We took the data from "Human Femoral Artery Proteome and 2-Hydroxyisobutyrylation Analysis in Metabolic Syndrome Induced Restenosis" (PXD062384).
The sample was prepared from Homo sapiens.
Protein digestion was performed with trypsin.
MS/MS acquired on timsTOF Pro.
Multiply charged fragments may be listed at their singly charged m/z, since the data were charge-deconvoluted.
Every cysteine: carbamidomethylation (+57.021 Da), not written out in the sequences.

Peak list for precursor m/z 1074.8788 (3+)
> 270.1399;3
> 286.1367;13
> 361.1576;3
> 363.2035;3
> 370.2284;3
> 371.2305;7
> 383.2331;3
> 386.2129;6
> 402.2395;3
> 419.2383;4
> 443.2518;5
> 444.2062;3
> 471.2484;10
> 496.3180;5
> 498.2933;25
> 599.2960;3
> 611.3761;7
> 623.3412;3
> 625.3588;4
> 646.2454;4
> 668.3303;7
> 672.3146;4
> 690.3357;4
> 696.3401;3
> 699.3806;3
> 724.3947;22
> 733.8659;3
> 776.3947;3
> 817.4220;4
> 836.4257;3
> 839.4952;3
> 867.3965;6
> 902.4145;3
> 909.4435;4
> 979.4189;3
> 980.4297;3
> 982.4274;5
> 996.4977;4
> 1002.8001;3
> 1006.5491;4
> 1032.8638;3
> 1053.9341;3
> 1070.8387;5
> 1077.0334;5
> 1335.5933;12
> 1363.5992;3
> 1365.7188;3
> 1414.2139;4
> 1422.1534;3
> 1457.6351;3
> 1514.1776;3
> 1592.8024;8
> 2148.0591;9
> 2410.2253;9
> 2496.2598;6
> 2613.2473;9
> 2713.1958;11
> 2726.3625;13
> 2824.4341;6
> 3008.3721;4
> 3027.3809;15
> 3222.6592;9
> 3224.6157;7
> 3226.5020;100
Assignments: 286.1367 is b3; 371.2305 is internal TGIV; 419.2383 is y3; 498.2933 is b5; 611.3761 is b6; 690.3357 is b14 2+; 724.3947 is y6; 836.4257 is b17-H2O 2+; 1592.8024 is b16; 2410.2253 is y22; 2824.4341 is y26
Potential peptides: {"[Delta:H(2)C(2)]-TTGIVLDSGDGVTHNVPIYEGYALPHAIMR": "40%", "another sequence or form": "60%"}